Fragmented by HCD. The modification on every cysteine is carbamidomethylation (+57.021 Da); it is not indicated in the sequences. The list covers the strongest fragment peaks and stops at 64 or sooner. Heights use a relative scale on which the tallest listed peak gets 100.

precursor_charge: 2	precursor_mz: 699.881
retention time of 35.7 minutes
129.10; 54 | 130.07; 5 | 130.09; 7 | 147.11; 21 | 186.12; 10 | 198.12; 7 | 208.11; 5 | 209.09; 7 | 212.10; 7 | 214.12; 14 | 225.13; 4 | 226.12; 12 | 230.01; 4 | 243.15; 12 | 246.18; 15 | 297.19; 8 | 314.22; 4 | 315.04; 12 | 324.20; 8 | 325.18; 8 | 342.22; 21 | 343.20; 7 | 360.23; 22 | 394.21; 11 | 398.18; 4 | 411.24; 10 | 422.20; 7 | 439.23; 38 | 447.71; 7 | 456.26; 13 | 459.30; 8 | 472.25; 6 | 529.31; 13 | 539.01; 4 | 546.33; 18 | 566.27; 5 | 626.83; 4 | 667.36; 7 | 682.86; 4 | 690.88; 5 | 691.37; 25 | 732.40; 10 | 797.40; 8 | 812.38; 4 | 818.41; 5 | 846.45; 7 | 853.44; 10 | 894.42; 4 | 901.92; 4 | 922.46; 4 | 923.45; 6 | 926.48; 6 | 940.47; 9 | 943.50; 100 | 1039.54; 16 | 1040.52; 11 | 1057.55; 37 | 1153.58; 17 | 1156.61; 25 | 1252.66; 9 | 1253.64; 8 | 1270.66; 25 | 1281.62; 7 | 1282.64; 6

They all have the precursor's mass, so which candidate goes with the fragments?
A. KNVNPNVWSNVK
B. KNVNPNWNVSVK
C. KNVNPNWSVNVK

C.

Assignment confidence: 0.99
Fragment annotation: 147.11: y1, 246.18: y2, 360.23: y3, 459.30: y4, 546.33: y5, 732.40: y6, 846.45: y7, 943.50: y8, 472.25: y8(2+), 1057.55: y9, 1156.61: y10, 1270.66: y11, 243.15: b2, 342.22: b3, 456.26: b4, 667.36: b6, 853.44: b7, 940.47: b8, 1039.54: b9, 1153.58: b10, 1252.66: b11, 626.83: b11(2+), 129.10: y1-H2O, 130.09: y1-NH3, 343.20: y3-NH3, 926.48: y8-NH3, 1040.52: y9-NH3, 1253.64: y11-NH3, 225.13: b2-H2O, 226.12: b2-NH3, 324.20: b3-H2O, 325.18: b3-NH3, 439.23: b4-NH3, 922.46: b8-H2O, 314.22: a3, 690.88: p-H2O(2+), 691.37: p-NH3(2+), 186.12: internal-NV-CO, 212.10: internal-NP, 214.12: internal-NV, 398.18: internal-PNW